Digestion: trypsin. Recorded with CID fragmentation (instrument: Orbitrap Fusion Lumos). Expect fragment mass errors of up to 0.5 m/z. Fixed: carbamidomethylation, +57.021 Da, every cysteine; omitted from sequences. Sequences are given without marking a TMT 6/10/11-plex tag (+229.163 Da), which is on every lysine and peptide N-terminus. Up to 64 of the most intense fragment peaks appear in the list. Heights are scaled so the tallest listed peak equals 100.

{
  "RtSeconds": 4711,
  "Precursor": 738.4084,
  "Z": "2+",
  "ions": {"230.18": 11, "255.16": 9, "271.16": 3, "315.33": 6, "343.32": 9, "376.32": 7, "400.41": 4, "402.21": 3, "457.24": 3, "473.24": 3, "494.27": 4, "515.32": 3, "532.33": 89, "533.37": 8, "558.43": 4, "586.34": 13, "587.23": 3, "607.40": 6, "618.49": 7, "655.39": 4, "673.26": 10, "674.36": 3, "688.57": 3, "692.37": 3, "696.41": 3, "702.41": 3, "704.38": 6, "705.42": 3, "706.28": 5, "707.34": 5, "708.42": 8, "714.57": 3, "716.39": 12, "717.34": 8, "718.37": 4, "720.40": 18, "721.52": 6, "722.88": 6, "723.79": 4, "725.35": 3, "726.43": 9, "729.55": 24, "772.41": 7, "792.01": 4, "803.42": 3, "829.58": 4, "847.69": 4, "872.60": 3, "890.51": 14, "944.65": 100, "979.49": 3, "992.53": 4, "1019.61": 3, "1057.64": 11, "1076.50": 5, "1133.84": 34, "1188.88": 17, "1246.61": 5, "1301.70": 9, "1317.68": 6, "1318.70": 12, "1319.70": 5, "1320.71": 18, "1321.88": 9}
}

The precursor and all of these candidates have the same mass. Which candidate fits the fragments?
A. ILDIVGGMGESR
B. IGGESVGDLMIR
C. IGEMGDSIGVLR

The answer is B. Count the b and y ions that match: 4 for A, 19 for B and 7 for C.

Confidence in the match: 0.99
Matched peaks:
ion	m/z
y4	532.33
y6 +GD	704.38
y7 +V	803.42
y8 +S	890.51
y9 +E	1019.61
y10 +G	1076.50
y11 +G	1133.84
b1 +I	343.32
b2 +G	400.41
b3 +G	457.24
b4 +E	586.34
b5 +S	673.26
b6 +V	772.41
b7 +G	829.58
b8 +D	944.65
b9 +L	1057.64
b11 +MI	1301.70
y2-17	271.16
y4-17	515.32
b5-18	655.39
a1	315.33
precursor-18(2+)	729.55
y4 iso1	533.37
b4 iso1	587.23
b5 iso1	674.36
y6 iso1	705.42